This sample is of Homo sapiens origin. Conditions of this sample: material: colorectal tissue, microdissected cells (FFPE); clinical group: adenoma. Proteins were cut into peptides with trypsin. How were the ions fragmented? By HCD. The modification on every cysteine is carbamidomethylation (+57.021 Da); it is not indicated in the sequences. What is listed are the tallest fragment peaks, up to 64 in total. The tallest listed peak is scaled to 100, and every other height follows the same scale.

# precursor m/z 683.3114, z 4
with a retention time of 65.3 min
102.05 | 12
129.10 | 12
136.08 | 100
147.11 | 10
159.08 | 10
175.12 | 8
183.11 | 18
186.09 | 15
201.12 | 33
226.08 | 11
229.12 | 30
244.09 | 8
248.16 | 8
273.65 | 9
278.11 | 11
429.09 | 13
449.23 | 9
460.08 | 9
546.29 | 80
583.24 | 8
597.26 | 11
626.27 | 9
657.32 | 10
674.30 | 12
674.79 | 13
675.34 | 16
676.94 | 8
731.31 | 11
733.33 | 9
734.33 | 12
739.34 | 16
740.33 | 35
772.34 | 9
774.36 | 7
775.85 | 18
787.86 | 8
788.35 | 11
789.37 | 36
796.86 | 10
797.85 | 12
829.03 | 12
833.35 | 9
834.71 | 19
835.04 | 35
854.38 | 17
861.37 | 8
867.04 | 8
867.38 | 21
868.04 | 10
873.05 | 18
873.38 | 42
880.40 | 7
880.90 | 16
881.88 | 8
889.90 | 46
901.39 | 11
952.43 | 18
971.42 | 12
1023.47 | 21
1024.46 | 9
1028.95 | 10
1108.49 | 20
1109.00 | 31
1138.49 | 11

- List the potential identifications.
  LDGQTPHDERQDSIN(+0.98)AYNEPNSTK
Probability: 99%

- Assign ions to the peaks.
  147.11	y1
248.16	y2
449.23	y4
546.29	y5
273.65	y5++
675.34	y6
789.37	y7
952.43	y8
1023.47	y9
1138.49	y10
1108.49	y19++
739.34	y19+++
834.71	y22+++
873.05	y23+++
229.12	b2
740.33	b13++
796.86	b14++
854.38	b15++
889.90	b16++
971.42	b17++
129.10	y1-H2O
657.32	y6-H2O
772.34	y7-NH3
731.31	b13-H2O++
787.86	b14-H2O++
788.35	b14-NH3++
880.90	b16-H2O++
201.12	a2
186.09	internal-GQ
244.09	internal-QD
278.11	internal-YN
102.05	imm. E
136.08	imm. Y
835.04	y22+++ M+1
873.38	y23+++ M+1
1109.00	y19++ M+1

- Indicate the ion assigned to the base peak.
  The ion observed at m/z 136.08 is imm. Y. It represents the immonium ion of tyrosine.